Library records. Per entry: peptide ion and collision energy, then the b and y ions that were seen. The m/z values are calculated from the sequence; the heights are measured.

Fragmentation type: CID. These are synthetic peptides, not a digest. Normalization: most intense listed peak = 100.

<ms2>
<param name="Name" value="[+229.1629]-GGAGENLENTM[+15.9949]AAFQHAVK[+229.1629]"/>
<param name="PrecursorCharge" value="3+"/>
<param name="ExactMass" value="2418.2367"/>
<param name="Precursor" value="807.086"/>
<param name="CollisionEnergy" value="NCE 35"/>
<masses>342.224 376.276 415.250 475.344 479.787 515.306 546.381 550.824 601.314 683.440 715.357 796.409 828.441 937.439 957.484 958.567 972.957 1022.491 1029.604 1071.527 1100.641 1172.574</masses>
<heights>22.2 66.7 11.1 77.8 22.2 11.1 100.0 11.1 22.2 88.9 22.2 11.1 22.2 44.4 44.4 55.6 66.7 55.6 22.2 22.2 22.2 11.1</heights>
<assignment>"y4²⁺" "y1" "b3" "y2" "y6²⁺" "y7²⁺" "y3" "y8²⁺" "b5" "y4" "b6" "y12²⁺" "b7" "b16²⁺" "b8" "y6" "b17²⁺" "b18²⁺" "y7" "b9" "y8" "b10"</assignment>
</ms2>

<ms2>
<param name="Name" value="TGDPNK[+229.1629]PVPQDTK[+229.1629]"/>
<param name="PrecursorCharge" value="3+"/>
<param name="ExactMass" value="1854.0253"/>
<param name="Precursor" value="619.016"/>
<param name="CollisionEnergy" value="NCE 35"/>
<masses>274.103 376.276 409.234 421.732 470.258 477.323 485.199 507.295 519.793 568.319 592.350 632.348 685.924 689.862 720.409 740.386 742.945 791.472 817.462 842.457 848.985 916.530 1013.583 1038.578</masses>
<heights>2.0 7.0 80.0 21.0 7.0 8.0 2.0 14.0 100.0 3.0 18.0 4.0 3.0 3.0 2.0 2.0 1.0 3.0 58.0 9.0 1.0 1.0 7.0 25.0</heights>
<assignment>"b3" "y1" "y5²⁺" "b6²⁺" "b7²⁺" "y2" "b5" "y7²⁺" "b8²⁺" "b9²⁺" "y3" "b10²⁺" "y8²⁺" "b11²⁺" "y4" "b12²⁺" "y9²⁺" "y10²⁺" "y5" "b6" "y11²⁺" "y6" "y7" "b8"</assignment>
</ms2>

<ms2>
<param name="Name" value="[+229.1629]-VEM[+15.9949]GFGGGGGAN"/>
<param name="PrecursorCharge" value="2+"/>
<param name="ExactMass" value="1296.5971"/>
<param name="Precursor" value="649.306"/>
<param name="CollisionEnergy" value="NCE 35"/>
<masses>261.119 318.141 329.239 375.162 432.184 458.281 489.205 605.317 636.274 662.338 693.295 809.406 840.331 866.428 923.449 969.373 980.471 1037.492 1094.514 1165.551</masses>
<heights>13.3 13.3 13.3 20.0 33.3 46.7 73.3 100.0 20.0 33.3 26.7 80.0 20.0 33.3 40.0 13.3 26.7 26.7 20.0 40.0</heights>
<assignment>"y3" "y4" "b1" "y5" "y6" "b2" "y7" "b3" "y8" "b4" "y9" "b5" "y10" "b6" "b7" "y11" "b8" "b9" "b10" "b11"</assignment>
</ms2>

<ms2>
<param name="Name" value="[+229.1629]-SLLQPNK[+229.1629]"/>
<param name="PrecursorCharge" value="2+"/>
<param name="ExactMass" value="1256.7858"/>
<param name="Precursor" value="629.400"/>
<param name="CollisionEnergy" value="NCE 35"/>
<masses>317.202 376.276 430.286 490.319 543.370 587.371 671.429 715.430 828.514 882.525 941.598</masses>
<heights>13.3 11.7 25.0 8.3 45.0 100.0 80.0 13.3 20.0 3.3 11.7</heights>
<assignment>"b1" "y1" "b2" "y2" "b3" "y3" "b4" "y4" "y5" "b6" "y6"</assignment>
</ms2>

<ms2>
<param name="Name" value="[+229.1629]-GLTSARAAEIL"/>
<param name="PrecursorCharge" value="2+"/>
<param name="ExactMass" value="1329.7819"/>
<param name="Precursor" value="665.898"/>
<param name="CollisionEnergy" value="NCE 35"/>
<masses>245.186 287.192 372.224 400.276 408.250 443.769 466.264 479.288 501.323 543.809 588.355 600.351 659.393 743.441 830.473 931.521 1044.605 1086.610</masses>
<heights>1.0 5.0 10.0 25.0 10.0 3.0 2.0 8.0 18.0 100.0 5.0 27.0 1.0 2.0 5.0 10.0 4.0 4.0</heights>
<assignment>"y2" "b1" "y7²⁺" "b2" "b6²⁺" "b7²⁺" "y9²⁺" "b8²⁺" "b3" "b9²⁺" "b4" "b10²⁺" "b5" "y7" "y8" "y9" "y10" "b9"</assignment>
</ms2>

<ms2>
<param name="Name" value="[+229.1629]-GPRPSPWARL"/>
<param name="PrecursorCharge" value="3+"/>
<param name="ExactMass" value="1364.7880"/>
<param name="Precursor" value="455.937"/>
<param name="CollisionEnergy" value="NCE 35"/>
<masses>270.676 287.192 288.203 319.203 321.690 359.240 362.719 365.206 384.244 411.245 413.732 491.783 504.285 539.803 540.346 545.319 617.854 642.372 729.404 826.457</masses>
<heights>100.0 19.0 6.0 3.0 24.0 11.0 15.0 3.0 7.0 2.0 8.0 3.0 28.0 35.0 40.0 12.0 5.0 53.0 5.0 37.0</heights>
<assignment>"b3²⁺" "b1" "y2" "b4²⁺" "y5²⁺" "y3" "b5²⁺" "y6²⁺" "b2" "b6²⁺" "y7²⁺" "y8²⁺" "b7²⁺" "b8²⁺" "b3" "y4" "b9²⁺" "y5" "y6" "y7"</assignment>
</ms2>

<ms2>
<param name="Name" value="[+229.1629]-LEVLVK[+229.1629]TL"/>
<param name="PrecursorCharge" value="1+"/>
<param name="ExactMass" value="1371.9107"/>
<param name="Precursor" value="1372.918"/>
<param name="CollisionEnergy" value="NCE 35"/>
<masses>472.297 571.365 590.407 684.449 689.476 783.518 802.560 901.628 1030.671 1140.776 1241.823</masses>
<heights>38.1 57.1 38.1 95.2 38.1 71.4 23.8 14.3 14.3 100.0 28.6</heights>
<assignment>"b2" "b3" "y3" "b4" "y4" "b5" "y5" "y6" "y7" "b6" "b7"</assignment>
</ms2>

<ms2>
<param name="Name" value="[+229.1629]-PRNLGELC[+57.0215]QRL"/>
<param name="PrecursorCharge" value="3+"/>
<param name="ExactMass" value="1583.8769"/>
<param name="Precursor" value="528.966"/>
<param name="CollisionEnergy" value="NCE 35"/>
<masses>208.634 242.166 288.203 299.187 327.223 345.192 355.729 384.240 409.713 416.262 438.224 448.761 483.324 494.766 505.303 551.787 576.292 585.319 597.367 649.348 689.376 710.451 727.398 767.473 818.419 875.440 896.515 988.524 1009.599 1102.567</masses>
<heights>2.1 12.8 9.6 17.0 3.2 9.6 6.4 16.0 4.3 25.5 3.2 100.0 9.6 7.4 51.1 3.2 54.2 25.5 2.1 30.9 45.8 8.5 9.6 3.2 10.6 16.0 7.4 6.4 4.3 4.3</heights>
<assignment>"y3²⁺" "b2²⁺" "y2" "b3²⁺" "b1" "y5²⁺" "b4²⁺" "b5²⁺" "y6²⁺" "y3" "y7²⁺" "b6²⁺" "b2" "y8²⁺" "b7²⁺" "y9²⁺" "y4" "b8²⁺" "b3" "b9²⁺" "y5" "b4" "b10²⁺" "b5" "y6" "y7" "b6" "y8" "b7" "y9"</assignment>
</ms2>

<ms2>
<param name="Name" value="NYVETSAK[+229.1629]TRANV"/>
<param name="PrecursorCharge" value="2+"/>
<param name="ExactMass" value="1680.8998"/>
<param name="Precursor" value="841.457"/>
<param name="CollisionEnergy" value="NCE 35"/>
<masses>494.809 506.225 538.325 560.315 561.803 588.849 607.272 612.327 653.370 694.304 702.904 725.896 782.918 784.436 917.573 988.610 1075.642 1122.599 1176.690 1305.732 1379.748 1404.801</masses>
<heights>46.1 17.3 21.2 23.1 11.5 100.0 5.8 36.5 69.2 11.5 69.2 36.5 63.5 94.2 26.9 53.9 30.8 28.9 32.7 13.5 7.7 36.5</heights>
<assignment>"y7²⁺" "b4" "y8²⁺" "y5" "b8²⁺" "y9²⁺" "b5" "b9²⁺" "y10²⁺" "b6" "y11²⁺" "b11²⁺" "b12²⁺" "y12²⁺" "y6" "y7" "y8" "b8" "y9" "y10" "b10" "y11"</assignment>
</ms2>

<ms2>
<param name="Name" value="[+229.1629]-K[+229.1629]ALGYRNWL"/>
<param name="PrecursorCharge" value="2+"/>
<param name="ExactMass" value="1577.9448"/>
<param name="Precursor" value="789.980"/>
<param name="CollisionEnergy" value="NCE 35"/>
<masses>414.789 461.251 496.769 574.371 587.428 588.325 631.393 658.465 724.432 751.389 771.549 808.410 828.571 921.494 991.634 992.531 1147.735</masses>
<heights>8.3 2.1 8.3 56.2 54.2 22.9 77.1 54.2 100.0 12.5 66.7 31.2 10.4 18.8 16.7 62.5 4.2</heights>
<assignment>"b4²⁺" "y7²⁺" "y8²⁺" "b6²⁺" "b1" "y4" "b7²⁺" "b2" "b8²⁺" "y5" "b3" "y6" "b4" "y7" "b5" "y8" "b6"</assignment>
</ms2>

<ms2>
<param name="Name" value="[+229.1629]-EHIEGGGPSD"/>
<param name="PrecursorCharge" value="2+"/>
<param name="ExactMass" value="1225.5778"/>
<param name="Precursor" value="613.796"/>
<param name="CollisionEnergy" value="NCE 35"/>
<masses>221.077 318.130 359.213 375.151 398.214 426.724 432.173 434.693 455.235 489.194 496.272 503.761 547.277 618.237 731.321 738.398 795.420 852.441 868.380 909.463</masses>
<heights>5.0 46.0 10.0 20.0 5.0 11.0 8.0 1.0 56.0 36.0 53.0 36.0 97.0 3.0 15.0 92.0 30.0 49.0 3.0 100.0</heights>
<assignment>"y2" "y3" "b1" "y4" "b5²⁺" "b6²⁺" "y5" "y9²⁺" "b7²⁺" "y6" "b2" "b8²⁺" "b9²⁺" "y7" "y8" "b4" "b5" "b6" "y9" "b7"</assignment>
</ms2>

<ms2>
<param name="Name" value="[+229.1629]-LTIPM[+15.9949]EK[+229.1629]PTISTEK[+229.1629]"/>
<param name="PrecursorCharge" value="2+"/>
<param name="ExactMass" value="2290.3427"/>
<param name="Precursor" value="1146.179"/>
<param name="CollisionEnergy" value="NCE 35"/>
<masses>343.254 376.276 444.302 502.795 505.318 557.386 606.366 644.391 654.439 681.424 693.398 743.441 799.983 801.474 806.482 843.499 867.989 907.530 924.531 930.517 958.544 975.055 1004.583 1287.775 1361.840 1384.827 1485.875 1490.883 1598.959 1637.918 1685.991 1734.971 1916.081 1949.103</masses>
<heights>11.0 54.0 31.0 2.0 7.0 70.0 6.0 7.0 3.0 14.0 15.0 10.0 8.0 6.0 16.0 12.0 47.0 6.0 18.0 31.0 48.0 61.0 53.0 23.0 28.0 1.0 11.0 10.0 9.0 3.0 3.0 100.0 32.0 14.0</heights>
<assignment>"b1" "y1" "b2" "y7²⁺" "y2" "b3" "y3" "b7²⁺" "b4" "y8²⁺" "y4" "b9²⁺" "b10²⁺" "b5" "y5" "b11²⁺" "y11²⁺" "y6" "y12²⁺" "b6" "b13²⁺" "y13²⁺" "y7" "b7" "y8" "b8" "b9" "y9" "b10" "y10" "b11" "y11" "b13" "y13"</assignment>
</ms2>

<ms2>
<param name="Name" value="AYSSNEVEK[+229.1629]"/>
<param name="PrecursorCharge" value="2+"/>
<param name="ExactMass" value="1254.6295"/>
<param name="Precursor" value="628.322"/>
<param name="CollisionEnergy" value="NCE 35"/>
<masses>235.108 322.140 367.218 376.276 409.172 424.240 467.756 505.318 511.272 523.215 592.803 604.387 652.257 733.429 751.326 847.472 880.368 934.504 1021.536</masses>
<heights>4.0 5.0 1.0 56.0 2.0 2.0 22.0 100.0 14.0 6.0 15.0 63.0 21.0 25.0 26.0 14.0 14.0 18.0 9.0</heights>
<assignment>"b2" "b3" "y4²⁺" "y1" "b4" "y5²⁺" "y6²⁺" "y2" "y7²⁺" "b5" "y8²⁺" "y3" "b6" "y4" "b7" "y5" "b8" "y6" "y7"</assignment>
</ms2>

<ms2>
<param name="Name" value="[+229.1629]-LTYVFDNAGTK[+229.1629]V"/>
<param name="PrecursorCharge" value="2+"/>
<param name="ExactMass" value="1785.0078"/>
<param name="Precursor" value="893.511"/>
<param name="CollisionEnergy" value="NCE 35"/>
<masses>343.254 444.302 475.344 576.392 590.332 607.365 633.413 671.864 704.450 706.434 722.388 818.493 834.972 853.502 933.520 968.529 1080.589 1082.572 1153.609 1179.657 1210.631 1311.678 1342.720 1443.768</masses>
<heights>23.9 28.4 6.0 9.0 7.5 20.9 13.4 22.4 9.0 31.3 3.0 82.1 100.0 13.4 13.4 49.2 31.3 6.0 7.5 14.9 4.5 3.0 20.9 11.9</heights>
<assignment>"b1" "b2" "y2" "y3" "y9²⁺" "b3" "y4" "y10²⁺" "y5" "b4" "y11²⁺" "y6" "b11²⁺" "b5" "y7" "b6" "y8" "b7" "b8" "y9" "b9" "b10" "y10" "y11"</assignment>
</ms2>